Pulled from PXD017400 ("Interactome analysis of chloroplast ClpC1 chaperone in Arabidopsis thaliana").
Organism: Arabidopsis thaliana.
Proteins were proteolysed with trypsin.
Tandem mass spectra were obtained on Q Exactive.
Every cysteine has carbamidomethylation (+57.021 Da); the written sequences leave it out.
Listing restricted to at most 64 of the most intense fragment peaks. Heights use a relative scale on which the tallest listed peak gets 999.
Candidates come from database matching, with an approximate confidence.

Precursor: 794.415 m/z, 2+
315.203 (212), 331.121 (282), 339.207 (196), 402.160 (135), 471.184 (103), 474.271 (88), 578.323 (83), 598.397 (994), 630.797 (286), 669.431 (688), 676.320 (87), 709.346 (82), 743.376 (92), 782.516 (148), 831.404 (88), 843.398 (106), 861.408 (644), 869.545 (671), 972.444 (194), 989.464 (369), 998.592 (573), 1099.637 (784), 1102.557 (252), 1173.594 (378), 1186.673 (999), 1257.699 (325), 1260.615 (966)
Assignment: ASGDASTESIAPLQLK
Probability correct: 99%
Molecular formula: C67H114N18O26
Theoretical neutral mass: 1586.8152 Da
Share of listed intensity explained: 60%
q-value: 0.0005
Cleavage: one end was not made by the enzyme
Residues the ladder does not order: A1-D4, P12-K16
Assigned peaks:
331.121 b4
402.160 b5
471.184 b6-H2O
598.397 y5
669.431 y6
782.516 y7
869.545 y8
972.444 b11-H2O
998.592 y9
1099.637 y10
1186.673 y11
1257.699 y12